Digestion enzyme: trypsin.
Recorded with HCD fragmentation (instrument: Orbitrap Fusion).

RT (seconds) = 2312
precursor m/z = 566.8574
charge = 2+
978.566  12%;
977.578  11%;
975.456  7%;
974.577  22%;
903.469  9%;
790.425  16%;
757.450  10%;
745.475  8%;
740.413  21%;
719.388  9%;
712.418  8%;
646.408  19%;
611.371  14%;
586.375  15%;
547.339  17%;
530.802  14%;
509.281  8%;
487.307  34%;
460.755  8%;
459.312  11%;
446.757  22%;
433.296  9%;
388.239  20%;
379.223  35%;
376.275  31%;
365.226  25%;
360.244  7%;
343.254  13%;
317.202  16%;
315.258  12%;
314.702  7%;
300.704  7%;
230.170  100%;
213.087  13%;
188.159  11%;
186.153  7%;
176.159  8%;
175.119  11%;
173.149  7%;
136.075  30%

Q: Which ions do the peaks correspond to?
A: {"376.275": "y1", "433.296": "y2", "547.339": "y3", "646.408": "y4", "745.475": "y5", "317.202": "b1", "388.239": "b2", "487.307": "b3", "586.375": "b4", "740.413": "b6-NH3", "360.244": "a2", "459.312": "a3", "230.170": "cleaved tag"}

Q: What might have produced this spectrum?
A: (tmt)-SAVVNGK(tmt)
Confidence: almost certain

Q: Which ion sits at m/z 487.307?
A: Peak at m/z 487.307, assigned b3: the first 3 residues (SAV), charge 1+.

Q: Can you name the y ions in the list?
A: y1, y2, y3, y4 and y5.

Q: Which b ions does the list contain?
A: b1, b2, b3 and b4.